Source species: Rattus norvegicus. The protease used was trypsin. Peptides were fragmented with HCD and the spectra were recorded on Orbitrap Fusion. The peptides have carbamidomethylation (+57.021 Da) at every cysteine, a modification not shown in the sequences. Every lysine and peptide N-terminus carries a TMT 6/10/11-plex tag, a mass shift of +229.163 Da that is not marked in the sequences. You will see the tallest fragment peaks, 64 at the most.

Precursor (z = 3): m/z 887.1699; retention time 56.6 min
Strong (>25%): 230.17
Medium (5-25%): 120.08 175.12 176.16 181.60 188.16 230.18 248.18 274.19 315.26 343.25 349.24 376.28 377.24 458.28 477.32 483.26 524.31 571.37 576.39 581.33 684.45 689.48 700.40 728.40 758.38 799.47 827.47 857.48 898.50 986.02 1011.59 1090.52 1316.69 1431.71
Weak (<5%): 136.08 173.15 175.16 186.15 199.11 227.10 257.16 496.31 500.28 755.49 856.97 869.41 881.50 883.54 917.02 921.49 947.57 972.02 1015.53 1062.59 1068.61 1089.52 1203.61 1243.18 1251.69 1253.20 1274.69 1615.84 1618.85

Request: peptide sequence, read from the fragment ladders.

Taking the precursor at m/z 887.1699 with its charge of 3+, we get a neutral mass of 2658.488 Da.

y-ion ladder, read starting at the C-terminus, from H2O plus a proton (19.018):
y1 376.28: +357.26 = K(+229.16)
y2 477.32: +101.04 = T
y3 576.39: +99.07 = V
y4 689.48: +113.09 = L/I
y6 947.57: +258.09 = maybe E + E
y7 1062.59: +115.02 = D
Interval from the last y ion to the full peptide (MH+): 1596.91 = a stretch of undetermined residues

The b series goes from the N-terminus, and its starting value is a proton (1.007):
b1 377.24: +376.23 = F with the terminal +229.16
b2 524.31: +147.07 = F
b3 581.33: +57.02 = G
b4 728.40: +147.07 = F
b5 827.47: +99.07 = V
b6 898.50: +71.03 = A
b7 1011.59: +113.09 = L/I

Given the precursor mass, the b ion at 1011.59 and the y ion at 1062.59 break bonds that are 586.32 apart: a stretch of undetermined residues

Reading, N- to C-terminus: FFGFVAL[586.32]D[258.09]LVTK (unresolved stretches are given as masses). Each L may be isoleucine.

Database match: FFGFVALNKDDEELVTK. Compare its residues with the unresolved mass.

Gap 586.32 -> NK(tmt)D (586.328)
Gap 258.09 -> EE (258.085)
The peptide's calculated mass is 2658.488 Da.

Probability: 99%
Annotated peaks: 120.08 = immonium F; 230.17 = cleaved tag; 349.24 = a1; 376.28 = y1; 377.24 = b1; 477.32 = y2; 496.31 = a2; 524.31 = b2; 576.39 = y3; 581.33 = b3; 689.48 = y4; 700.40 = a4; 728.40 = b4; 799.47 = b10^2; 827.47 = b5; 856.97 = b11^2; 857.48 = b11^2 M+1; 881.50 = y11^2; 898.50 = b6; 917.02 = y12^2; 921.49 = b12^2; 947.57 = y6; 986.02 = b13^2; 1011.59 = b7; 1062.59 = y7; 1068.61 = y15^2
Another precursor seems to contribute: LDLIAQQMMPEVR, charge 2, m/z 886.98; its peaks: 175.12 = y1; 274.19 = y2; 458.28 = b2; 500.28 = y4; 571.37 = b3; 684.45 = b4; 755.49 = b5; 883.54 = b6; 1089.52 = y9